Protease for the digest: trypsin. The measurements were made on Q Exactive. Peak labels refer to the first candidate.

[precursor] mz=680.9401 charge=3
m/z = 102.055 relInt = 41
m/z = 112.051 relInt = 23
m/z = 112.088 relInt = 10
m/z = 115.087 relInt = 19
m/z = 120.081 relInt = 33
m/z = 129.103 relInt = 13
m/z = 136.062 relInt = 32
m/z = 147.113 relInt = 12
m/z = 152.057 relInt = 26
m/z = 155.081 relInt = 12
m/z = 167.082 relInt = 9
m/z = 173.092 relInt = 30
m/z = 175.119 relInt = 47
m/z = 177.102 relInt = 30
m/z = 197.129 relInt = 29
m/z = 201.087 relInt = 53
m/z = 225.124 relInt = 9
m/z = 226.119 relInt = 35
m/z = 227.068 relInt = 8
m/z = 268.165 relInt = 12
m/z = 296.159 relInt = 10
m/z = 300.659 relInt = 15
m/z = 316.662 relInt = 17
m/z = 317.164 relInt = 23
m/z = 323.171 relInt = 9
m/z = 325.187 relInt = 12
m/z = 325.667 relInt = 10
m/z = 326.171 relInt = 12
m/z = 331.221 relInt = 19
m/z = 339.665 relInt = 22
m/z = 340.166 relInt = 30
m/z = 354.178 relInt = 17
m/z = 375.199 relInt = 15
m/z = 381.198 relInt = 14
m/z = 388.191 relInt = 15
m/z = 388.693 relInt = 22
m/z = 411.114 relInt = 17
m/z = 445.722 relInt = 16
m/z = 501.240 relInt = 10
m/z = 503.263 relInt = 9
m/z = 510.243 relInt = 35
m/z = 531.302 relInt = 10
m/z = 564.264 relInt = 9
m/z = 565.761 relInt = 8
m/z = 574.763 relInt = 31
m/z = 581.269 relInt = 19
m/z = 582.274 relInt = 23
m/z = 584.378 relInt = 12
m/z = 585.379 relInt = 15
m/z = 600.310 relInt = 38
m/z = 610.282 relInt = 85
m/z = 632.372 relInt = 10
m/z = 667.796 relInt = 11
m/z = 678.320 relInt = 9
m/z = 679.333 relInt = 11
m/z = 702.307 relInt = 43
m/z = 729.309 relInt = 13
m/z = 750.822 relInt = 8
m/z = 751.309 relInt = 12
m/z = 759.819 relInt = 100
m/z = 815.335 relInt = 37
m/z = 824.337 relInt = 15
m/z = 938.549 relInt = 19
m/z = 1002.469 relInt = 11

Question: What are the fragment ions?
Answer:
- 175.119: y1
- 331.221: y2
- 531.302: y4
- 381.198: y6²⁺
- 445.722: y7²⁺
- 510.243: y8²⁺
- 574.763: y9²⁺
- 610.282: y10²⁺
- 667.796: y11²⁺
- 225.124: b2
- 296.159: b3
- 501.240: y8-H2O²⁺
- 565.761: y9-H2O²⁺
- 702.307: y12-H3PO4²⁺
- 759.819: y13-H3PO4²⁺
- 824.337: y14-H3PO4²⁺
- 197.129: a2
- 268.165: a3
- 102.055: immonium E
- 112.088: immonium R-NH3

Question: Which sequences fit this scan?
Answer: [Gln->pyro-Glu]-QLAEDS[Phospho]DAEEETEAERR
Confidence: 99%

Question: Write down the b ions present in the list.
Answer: b2 and b3.